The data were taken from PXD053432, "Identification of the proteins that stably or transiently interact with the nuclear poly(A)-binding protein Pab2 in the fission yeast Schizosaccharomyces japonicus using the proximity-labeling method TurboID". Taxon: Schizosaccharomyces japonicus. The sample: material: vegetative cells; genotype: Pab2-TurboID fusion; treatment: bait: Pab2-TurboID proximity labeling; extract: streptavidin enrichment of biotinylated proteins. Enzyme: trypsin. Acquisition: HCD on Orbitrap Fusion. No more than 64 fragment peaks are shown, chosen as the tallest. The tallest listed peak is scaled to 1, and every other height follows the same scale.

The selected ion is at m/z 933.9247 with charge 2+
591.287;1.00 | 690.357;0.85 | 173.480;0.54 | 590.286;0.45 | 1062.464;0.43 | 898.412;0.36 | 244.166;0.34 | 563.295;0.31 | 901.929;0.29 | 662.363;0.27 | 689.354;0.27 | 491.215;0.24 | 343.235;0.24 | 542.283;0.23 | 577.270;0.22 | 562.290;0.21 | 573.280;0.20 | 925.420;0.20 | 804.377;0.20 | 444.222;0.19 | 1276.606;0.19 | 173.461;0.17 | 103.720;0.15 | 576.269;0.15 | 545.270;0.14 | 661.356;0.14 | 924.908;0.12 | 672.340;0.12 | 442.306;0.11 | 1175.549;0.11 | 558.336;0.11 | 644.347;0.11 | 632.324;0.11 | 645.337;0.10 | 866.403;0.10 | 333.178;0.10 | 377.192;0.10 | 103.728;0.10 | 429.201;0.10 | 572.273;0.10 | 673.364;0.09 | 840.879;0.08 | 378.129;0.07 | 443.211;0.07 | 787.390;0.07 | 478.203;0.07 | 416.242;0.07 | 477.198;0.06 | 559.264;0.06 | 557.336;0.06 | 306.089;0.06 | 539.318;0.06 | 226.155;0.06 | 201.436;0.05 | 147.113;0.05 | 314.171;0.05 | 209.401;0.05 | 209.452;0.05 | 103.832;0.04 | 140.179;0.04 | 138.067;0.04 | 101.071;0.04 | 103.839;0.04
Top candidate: APQFM[Oxidation]TIEEGDEGLGEK 99%
Theoretical neutral mass: 1865.8353 Da; Matched intensity: 24%; Bond coverage: 9 of 16; From protein: Nucleosome assembly protein Nap1 (nap1, B6K249); Species: Schizosaccharomyces japonicus; Observed mass: 1865.835 Da
Peak labels: imm Q 101.071; y1 147.113; y3 333.178; internal-IEEG 429.201; b4 444.222; y6 632.324; b7-H2O 787.390; y8 804.377; y15-H2O(2+) 840.879; y16(2+) 898.412; p-CH4SO(2+) 901.929; p-H2O(2+) 924.908; p-NH3(2+) 925.420; y10 1062.464; y11 1175.549; y12 1276.606